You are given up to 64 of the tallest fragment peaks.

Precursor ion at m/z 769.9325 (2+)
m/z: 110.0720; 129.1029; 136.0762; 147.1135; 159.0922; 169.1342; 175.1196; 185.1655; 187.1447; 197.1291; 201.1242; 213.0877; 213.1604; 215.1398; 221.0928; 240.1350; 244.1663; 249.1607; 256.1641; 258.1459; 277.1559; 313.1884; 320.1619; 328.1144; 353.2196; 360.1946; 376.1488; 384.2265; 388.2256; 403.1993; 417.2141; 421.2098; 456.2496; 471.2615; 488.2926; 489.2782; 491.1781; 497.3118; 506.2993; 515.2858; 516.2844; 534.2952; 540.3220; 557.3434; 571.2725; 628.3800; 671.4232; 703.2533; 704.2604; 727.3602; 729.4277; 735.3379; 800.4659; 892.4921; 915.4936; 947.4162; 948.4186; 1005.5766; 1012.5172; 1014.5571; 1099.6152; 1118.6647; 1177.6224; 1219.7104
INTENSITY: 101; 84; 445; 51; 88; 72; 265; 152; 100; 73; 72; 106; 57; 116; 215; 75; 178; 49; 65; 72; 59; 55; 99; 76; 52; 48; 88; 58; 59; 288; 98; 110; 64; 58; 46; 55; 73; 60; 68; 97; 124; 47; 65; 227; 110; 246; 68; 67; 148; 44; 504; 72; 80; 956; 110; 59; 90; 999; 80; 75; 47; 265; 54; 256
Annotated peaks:
* 175.1196 = y1
* 557.3434 = y5
* 628.3800 = y6
* 729.4277 = y7
* 892.4921 = y8
* 1005.5766 = y9
* 1118.6647 = y10
* 1219.7104 = y11
* 221.0928 = b2
* 320.1619 = b3
* 421.2098 = b4
* 534.2952 = b5
* 403.1993 = b4-H2O
* 516.2844 = b5-H2O
* 506.2993 = a5
* 187.1447 = internal TI-CO
* 197.1291 = internal TI-H2O
* 201.1242 = internal VT
* 215.1398 = internal TI
* 240.1350 = internal GVT-H2O
* 249.1607 = internal LY-CO
* 258.1459 = internal GVT
* 277.1559 = internal LY
* 136.0762 = Imm-Y
Suggested sequence: YGVTILYTAPTAIR
ID confidence: confident, 99%
Formula: C72H115N17O20
Calculated mass: 1537.8504 Da
Precursor mass error: +0.0 ppm
Source protein: Acetyl-coenzyme A synthetase (acsA2, A0ABY3Z215)
Location: 369-382
Organism: Streptomyces rimosus
Neutral mass: 1537.850 Da
Residues whose order the peaks leave open: Y1-G2, P10-I13

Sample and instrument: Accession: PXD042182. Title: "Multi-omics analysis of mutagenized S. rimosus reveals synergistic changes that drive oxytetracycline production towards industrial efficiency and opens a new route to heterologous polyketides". Organism of origin: Streptomyces rimosus subsp. rimosus. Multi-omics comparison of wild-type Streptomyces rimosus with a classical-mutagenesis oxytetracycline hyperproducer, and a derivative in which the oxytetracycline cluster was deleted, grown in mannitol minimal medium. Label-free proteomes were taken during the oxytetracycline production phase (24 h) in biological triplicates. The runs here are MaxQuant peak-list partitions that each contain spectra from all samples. Protease for the digest: trypsin. Run on Q Exactive HF. The peak lists were processed by MaxQuant, which moves fragments of known charge to their 1+ m/z.